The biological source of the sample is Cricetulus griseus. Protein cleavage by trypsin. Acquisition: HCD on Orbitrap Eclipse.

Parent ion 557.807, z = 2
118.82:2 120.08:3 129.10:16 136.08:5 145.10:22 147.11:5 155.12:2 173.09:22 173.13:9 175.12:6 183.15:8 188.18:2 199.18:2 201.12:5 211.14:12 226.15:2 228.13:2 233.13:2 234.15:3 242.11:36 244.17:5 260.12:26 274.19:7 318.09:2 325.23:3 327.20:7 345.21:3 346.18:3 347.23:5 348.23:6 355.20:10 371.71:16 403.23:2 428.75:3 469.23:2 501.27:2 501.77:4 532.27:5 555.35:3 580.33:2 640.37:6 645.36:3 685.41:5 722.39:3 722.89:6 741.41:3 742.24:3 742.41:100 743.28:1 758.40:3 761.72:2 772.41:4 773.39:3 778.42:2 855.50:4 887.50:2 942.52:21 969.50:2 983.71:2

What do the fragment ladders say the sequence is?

Neutral mass 1113.599 Da (precursor m/z 557.807, 2+).

y series read C-terminus first; origin at water plus a proton (19.018):
y1 175.12: +156.10 = R
y2 274.19: +99.07 = V
y3 403.23: +129.04 = E
y4 532.27: +129.04 = E
y5 645.36: +113.09 = L/I
y6 742.41: +97.05 = P
y7 855.50: +113.09 = L/I
y8 942.52: +87.02 = S
End of the y ladder to MH+: 172.09 = a gap that fits A + T (order open)

b ladder, read from the N-terminal end, beginning with a proton (1.007):
b2 173.09: +172.08 = a gap that fits A + T (order open)
b3 260.12: +87.03 = S

Together the steps give <gap 172.08>SLPLEEVR, with each open stretch written as its mass. Each L may be isoleucine.

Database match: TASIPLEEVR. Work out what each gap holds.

TA weighs 172.085, for the gap of 172.08.
The whole peptide comes to 1113.603 Da, against 1113.599 measured.

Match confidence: almost certain
Explained peaks:
742.41 → y6
242.11 → b3-H2O
260.12 → b3
145.10 → a2
173.09 → b2
942.52 → y8
371.71 → y6++
211.14 → int. IP
355.20 → b4-H2O
173.13 → int. SI-CO
183.15 → int. IP-CO
274.19 → y2
175.12 → y1
532.27 → y4
201.12 → int. SI
855.50 → y7
645.36 → y5
403.23 → y3
469.23 → int. PLEE